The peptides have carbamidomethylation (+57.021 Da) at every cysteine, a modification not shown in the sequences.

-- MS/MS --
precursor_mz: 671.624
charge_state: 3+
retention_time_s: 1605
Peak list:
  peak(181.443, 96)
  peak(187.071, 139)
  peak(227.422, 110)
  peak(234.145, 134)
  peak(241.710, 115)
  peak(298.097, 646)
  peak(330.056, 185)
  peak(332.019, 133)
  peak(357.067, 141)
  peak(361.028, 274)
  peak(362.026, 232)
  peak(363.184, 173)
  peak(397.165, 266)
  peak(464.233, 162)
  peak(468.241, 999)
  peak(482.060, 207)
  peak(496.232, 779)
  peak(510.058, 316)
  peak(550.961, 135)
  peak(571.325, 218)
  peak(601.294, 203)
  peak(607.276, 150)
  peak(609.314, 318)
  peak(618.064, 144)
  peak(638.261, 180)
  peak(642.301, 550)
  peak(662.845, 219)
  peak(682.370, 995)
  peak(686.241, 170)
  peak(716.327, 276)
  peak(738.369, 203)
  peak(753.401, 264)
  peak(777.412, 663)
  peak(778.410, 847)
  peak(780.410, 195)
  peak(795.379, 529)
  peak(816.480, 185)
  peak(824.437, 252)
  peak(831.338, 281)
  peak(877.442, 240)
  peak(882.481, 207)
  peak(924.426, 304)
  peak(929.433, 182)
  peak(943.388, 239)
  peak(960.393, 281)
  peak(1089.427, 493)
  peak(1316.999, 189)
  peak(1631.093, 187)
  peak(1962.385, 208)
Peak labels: 363.184 -> y3 +SEK | 464.233 -> y4 +T | 601.294 -> y5 +H | 716.327 -> y6 +D | 831.338 -> y7 +D | 960.393 -> y8 +E | 1089.427 -> y9 +E | 638.261 -> y11(2+) +GE | 298.097 -> b2 +HC | 397.165 -> b3 +V | 496.232 -> b4 +V | 609.314 -> b5 +L | 738.369 -> b6 +E | 795.379 -> b7 +G | 924.426 -> b8 +E | 468.241 -> a4
Sequence: HCVVLEGEEEDDHTSEK, almost certain, 99%
Elemental formula: C81H125N23O35S
Backbone bonds with an ion: 13 of 16
Organism: Homo sapiens
Neutral mass: 2011.850 Da

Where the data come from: Derived from Homo sapiens. Sample conditions: material: cell lysate tryptic digest; method: 1D RP UHPLC-MS/MS, 90 min gradient. Note that fragmentation was by HCD.